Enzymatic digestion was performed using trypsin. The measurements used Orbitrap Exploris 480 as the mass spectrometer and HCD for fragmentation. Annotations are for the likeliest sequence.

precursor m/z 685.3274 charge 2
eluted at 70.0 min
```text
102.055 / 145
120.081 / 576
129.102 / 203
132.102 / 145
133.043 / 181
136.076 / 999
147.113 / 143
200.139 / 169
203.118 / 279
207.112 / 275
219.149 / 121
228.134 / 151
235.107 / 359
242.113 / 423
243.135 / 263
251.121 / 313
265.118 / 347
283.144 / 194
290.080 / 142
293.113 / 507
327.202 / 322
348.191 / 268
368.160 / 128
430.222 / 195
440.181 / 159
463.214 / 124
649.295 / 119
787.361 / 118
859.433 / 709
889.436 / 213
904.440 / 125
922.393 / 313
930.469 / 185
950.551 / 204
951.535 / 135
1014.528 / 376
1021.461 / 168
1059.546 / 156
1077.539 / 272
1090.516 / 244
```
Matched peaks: 147.11 y1; 649.30 y5; 859.43 y7; 430.22 y7++; 930.47 y8; 1077.54 y9; 293.11 b2; 440.18 b3; 129.10 y1-H2O; 265.12 a2; 102.06 immonium E; 120.08 immonium F; 136.08 immonium Y
Putative peptide: YEFAPIQNMEK
Confidence: 0.99
Elemental formula: C62H92N14O19S
Theoretical neutral mass: 1368.6384 Da
Error: +1.4 ppm
Explained intensity: 44%
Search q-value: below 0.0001
Protein match: Peptidase T (pepT, A0A412YI18)
Protein positions: 382-392
Organism: Bacteroides intestinalis
Observed mass: 1368.640 Da